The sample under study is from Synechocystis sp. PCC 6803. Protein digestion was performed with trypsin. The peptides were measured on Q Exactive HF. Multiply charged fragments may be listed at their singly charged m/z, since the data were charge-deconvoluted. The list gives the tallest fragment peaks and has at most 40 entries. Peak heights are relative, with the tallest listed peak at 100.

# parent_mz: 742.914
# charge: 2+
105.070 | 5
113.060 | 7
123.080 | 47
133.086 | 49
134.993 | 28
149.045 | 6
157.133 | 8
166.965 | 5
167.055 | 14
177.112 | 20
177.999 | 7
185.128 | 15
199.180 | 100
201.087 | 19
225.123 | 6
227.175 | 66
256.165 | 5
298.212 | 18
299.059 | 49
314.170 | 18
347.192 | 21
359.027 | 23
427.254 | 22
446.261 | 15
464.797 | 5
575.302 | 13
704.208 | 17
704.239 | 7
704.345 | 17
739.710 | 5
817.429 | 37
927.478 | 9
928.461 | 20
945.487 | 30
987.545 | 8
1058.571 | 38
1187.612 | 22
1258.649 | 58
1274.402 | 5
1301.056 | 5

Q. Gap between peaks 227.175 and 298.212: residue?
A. The separation is 71.037, consistent with alanine (A) at residue mass 71.037.

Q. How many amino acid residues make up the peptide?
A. 13 residues in total.

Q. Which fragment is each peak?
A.
| m/z | ion |
|---|---|
| 347.19 | y3 +AEK |
| 446.26 | y4 +V |
| 575.30 | y5 +E |
| 704.35 | y6 +E |
| 817.43 | y7 +L |
| 945.49 | y8 +Q |
| 1058.57 | y9 +L |
| 1187.61 | y10 +E |
| 1258.65 | y11 +A |
| 227.18 | b2 +LL |
| 298.21 | b3 +A |
| 427.25 | b4 +E |
| 927.48 | y8-H2O |
| 928.46 | y8-NH3 |
| 199.18 | a2 |
| 157.13 | internal LA-CO |
| 185.13 | internal LA |
| 201.09 | internal AE |
| 314.17 | internal LAE |

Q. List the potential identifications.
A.
- LLAELQLEEVAEK (secure, 99%)

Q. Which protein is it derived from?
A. DNA-directed RNA polymerase subunit gamma (rpoC1, P74177), residues 196 to 208.

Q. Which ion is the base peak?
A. The ion a2 accounts for m/z 199.180: the first 2 residues (LL), charge 1+, minus CO.

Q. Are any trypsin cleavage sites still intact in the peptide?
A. The peptide contains none.

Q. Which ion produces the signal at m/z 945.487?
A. For m/z 945.487, the assignment is y8: the last 8 residues (QLEEVAEK), charge 1+.